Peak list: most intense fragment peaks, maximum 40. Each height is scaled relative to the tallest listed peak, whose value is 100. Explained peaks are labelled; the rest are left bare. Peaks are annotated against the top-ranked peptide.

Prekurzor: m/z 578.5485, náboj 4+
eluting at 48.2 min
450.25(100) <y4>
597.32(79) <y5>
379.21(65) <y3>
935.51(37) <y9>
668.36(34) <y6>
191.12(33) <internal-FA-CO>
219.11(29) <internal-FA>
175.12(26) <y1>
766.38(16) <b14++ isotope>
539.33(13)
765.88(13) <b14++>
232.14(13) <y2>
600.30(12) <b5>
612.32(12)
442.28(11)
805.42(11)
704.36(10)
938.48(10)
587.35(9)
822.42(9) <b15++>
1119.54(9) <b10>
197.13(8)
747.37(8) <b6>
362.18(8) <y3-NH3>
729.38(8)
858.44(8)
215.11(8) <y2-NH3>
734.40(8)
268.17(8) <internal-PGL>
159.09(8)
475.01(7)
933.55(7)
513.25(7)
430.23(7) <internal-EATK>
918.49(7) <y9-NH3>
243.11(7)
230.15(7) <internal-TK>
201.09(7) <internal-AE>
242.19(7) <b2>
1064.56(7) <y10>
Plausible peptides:
  IKDQDFAEATKEPGLAFAFGR (99%)
Modifications: none
Formula: C105H159N27O32
Bond coverage: 13 of 20
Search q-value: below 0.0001
Protein: Peptidase A1 domain-containing protein (FUG_LOCUS296805, A0A4V6J9D1)

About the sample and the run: The material is from Fusarium graminearum. Conditions of this sample: extract: stress granule-enriched fraction. Peptides were produced with trypsin as the protease. For these measurements the instrument was Q Exactive.